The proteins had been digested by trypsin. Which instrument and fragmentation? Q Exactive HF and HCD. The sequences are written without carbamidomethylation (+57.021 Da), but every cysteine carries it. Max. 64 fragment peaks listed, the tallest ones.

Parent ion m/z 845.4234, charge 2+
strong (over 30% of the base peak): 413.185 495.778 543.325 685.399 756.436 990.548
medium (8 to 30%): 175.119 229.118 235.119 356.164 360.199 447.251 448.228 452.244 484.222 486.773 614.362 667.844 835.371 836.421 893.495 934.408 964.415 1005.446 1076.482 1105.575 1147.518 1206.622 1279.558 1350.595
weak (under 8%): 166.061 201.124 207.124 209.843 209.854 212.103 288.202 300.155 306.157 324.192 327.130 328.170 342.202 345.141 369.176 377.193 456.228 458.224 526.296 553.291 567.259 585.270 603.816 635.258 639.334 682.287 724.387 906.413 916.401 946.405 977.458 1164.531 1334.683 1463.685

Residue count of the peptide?
Residue count: 17.

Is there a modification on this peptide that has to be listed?
Affirmative: cyclisation to pyroglutamate on the N-terminus.

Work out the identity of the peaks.
mz,ion
175.119,y1
207.124,internal PH-28
235.119,internal PH
288.202,y2
306.157,internal PHA
328.170,a3
345.141,internal GATD
356.164,b3
377.193,internal PHAA
413.185,b4
447.251,y9(2+)
448.228,internal PHAAA
456.228,a5
484.222,b5
486.773,y10-18(2+)
495.778,y10(2+)
526.296,y5-17
543.325,y5
553.291,y11(2+)
567.259,b6-18
585.270,b6
603.816,y12(2+)
614.362,y6
639.334,y13(2+)
667.844,y14(2+)
682.287,b7-18
685.399,y7
724.387,y15(2+)
756.436,y8
836.421,p-18(2+)
893.495,y9
906.413,a9
916.401,b9-18
934.408,b9
990.548,y10
1005.446,b10
1076.482,b11
1105.575,y11
1147.518,b12
1206.622,y12
1334.683,y14

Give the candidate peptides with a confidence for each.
{"(-17.03)-QMIGATDPHAAAPGTIR": 0.99}

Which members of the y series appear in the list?
y1, y2, y5, y6, y7, y8, y9, y10, y11, y12, y13, y14 and y15.

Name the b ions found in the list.
b3, b4, b5, b6, b9, b10, b11 and b12.

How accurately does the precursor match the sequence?
Compared with the calculated m/z (845.4225), the error amounts to +1.1 ppm.

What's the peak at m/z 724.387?
m/z: 724.387 | Ion: y15(2+) | Description: the last 15 residues (IGATDPHAAAPGTIR), charge 2+